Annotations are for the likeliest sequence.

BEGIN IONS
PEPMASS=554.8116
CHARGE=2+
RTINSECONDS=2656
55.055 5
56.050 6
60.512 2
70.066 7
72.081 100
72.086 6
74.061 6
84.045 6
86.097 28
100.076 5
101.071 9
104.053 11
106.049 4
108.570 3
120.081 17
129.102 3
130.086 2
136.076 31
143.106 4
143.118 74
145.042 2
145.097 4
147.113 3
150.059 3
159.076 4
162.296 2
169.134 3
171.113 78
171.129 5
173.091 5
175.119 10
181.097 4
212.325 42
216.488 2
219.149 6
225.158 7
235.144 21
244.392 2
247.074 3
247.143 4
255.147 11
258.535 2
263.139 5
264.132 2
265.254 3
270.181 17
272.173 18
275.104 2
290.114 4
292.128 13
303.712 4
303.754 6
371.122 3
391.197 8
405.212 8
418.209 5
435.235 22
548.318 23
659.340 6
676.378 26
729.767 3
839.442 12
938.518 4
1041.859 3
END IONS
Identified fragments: 70.066 imm(P), 72.081 imm(V), 84.045 imm(Q-NH3), 86.097 imm(L/I), 101.071 imm(Q), 136.076 imm(Y), 143.118 a2, 171.113 b2, 175.119 y1, 235.144 int VY-CO, 255.147 y2-NH3, 263.139 int VY, 264.132 int YQ-CO, 270.181 b3, 272.173 y2, 292.128 int YQ, 391.197 int VYQ, 405.212 int YQI, 418.209 y3-NH3, 435.235 y3, 548.318 y4, 676.378 y5, 839.442 y6, 938.518 y7
Putative IDs:
  AVVYQIYPR | secure
PTMs: none
Calculated mass: 1107.6077 Da
Precursor error: +0.9 ppm
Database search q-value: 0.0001
Source protein: Glycosidase/amylase (Phosphorylase) (AmyA) (R53137_KAKDMLNK_00062, A0ABM9MM77)
Position in protein: 12-20
Neutral mass: 1107.609 Da

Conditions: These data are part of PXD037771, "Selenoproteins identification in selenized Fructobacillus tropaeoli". This one is from Fructobacillus tropaeoli. The sample: strain: CRL 2034; material: cell-free extract; medium: MRSf; time: 24 h growth; extract: size-exclusion chromatography selenium peak fraction, trypsin digest. Digestion: trypsin. Mass spectrometer Q Exactive HF, fragmentation HCD.